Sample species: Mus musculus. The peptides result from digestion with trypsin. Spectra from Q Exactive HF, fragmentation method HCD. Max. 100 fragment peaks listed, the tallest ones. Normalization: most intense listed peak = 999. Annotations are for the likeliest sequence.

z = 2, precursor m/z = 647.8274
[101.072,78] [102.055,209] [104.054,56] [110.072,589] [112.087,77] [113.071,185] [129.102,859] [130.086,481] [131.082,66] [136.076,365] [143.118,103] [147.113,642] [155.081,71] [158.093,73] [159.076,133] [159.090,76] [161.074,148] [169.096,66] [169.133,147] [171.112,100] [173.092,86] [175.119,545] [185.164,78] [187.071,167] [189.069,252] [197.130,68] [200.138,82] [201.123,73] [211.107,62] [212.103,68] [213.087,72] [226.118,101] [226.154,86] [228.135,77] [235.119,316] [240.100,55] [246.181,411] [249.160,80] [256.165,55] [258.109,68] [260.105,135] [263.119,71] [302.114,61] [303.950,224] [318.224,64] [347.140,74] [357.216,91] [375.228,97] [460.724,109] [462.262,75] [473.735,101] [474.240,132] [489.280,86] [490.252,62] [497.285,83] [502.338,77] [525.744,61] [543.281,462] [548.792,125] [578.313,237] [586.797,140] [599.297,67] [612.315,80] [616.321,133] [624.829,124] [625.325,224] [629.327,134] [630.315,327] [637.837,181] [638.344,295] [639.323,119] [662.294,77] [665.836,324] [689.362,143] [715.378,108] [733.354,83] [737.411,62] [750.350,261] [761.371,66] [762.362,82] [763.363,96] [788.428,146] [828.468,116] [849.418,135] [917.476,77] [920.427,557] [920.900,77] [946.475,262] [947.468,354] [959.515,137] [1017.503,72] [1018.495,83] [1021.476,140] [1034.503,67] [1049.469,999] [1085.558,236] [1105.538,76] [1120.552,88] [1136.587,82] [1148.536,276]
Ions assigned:
  1049.469 b8
  129.102 y1-H2O
  147.113 y1
  920.427 b7
  130.086 y1-NH3
  246.181 y2
  136.076 imm. Y
  1148.536 b9
  102.055 imm. E
  1021.476 a8
  375.228 y3
  357.216 y3-H2O
  733.354 y6
  1018.495 y8
  249.160 a2
  112.087 imm. R-NH3
  159.090 imm. W
  490.252 y4
Peptide call: LYREGWDEVK
Certainty: 99%
Close rivals: none
Mods: none
Calculated mass: 1293.6354 Da
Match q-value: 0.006
Neutral mass: 1293.640 Da
Likely co-fragmented peptide: GMASPVGAEGGMTK/2 at m/z 646.80, with b2 189.069, b3 260.105, b4 347.140, y8 750.350, y9 849.418